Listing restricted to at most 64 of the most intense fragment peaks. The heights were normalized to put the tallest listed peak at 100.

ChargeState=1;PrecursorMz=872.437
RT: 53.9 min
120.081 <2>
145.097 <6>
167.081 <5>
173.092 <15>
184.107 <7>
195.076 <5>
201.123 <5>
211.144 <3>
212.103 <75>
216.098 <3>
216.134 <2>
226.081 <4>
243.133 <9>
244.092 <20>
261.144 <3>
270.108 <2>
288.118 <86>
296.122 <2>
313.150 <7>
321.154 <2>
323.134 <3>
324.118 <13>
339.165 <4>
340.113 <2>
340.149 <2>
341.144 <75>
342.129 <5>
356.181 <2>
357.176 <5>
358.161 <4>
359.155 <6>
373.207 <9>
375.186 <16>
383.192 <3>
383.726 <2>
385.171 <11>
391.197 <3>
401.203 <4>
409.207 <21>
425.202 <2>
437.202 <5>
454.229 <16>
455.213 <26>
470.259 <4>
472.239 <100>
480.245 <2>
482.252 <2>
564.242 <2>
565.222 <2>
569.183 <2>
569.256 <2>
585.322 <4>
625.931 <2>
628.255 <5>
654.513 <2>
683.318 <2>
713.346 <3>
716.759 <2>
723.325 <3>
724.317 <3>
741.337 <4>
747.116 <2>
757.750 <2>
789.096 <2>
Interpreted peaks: 261.144 [y2 +EL], 375.186 [y3 +N], 472.239 [y4 +P], 585.322 [y5 +L], 173.092 [b2 +TA], 288.118 [b3 +D], 401.203 [b4 +L], 741.337 [b7 +PNE], 243.133 [y2-H2O], 357.176 [y3-H2O], 454.229 [y4-H2O], 455.213 [y4-NH3], 683.318 [y6-NH3], 383.192 [b4-H2O], 480.245 [b5-H2O], 723.325 [b7-H2O], 724.317 [b7-NH3], 145.097 [a2], 373.207 [a4], 713.346 [a7], 184.107 [int(PN-CO)], 211.144 [int(LP)], 212.103 [int(PN)], 216.098 [int(NE-CO)], 226.081 [int(NE-H2O)], 244.092 [int(NE)], 323.134 [int(PNE-H2O)], 341.144 [int(PNE)]
Top candidate: TADLPNEL 99%
PTMs: none | Molecular formula: C37H61N9O15 | Cleavages seen: 6 of 7 | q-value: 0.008

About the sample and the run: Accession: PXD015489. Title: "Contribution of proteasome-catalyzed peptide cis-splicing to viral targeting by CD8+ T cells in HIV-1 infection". Species of origin: Homo sapiens. Conditions of this sample: strain: C8166; material: T cell line cells; treatment: HIV-1 IIIB infection; extract: HLA class I-bound peptides (W6/32 immunoprecipitation). Data were acquired on peptides that had not been treated with a protease. Measurements were performed with Orbitrap Fusion Lumos as the instrument.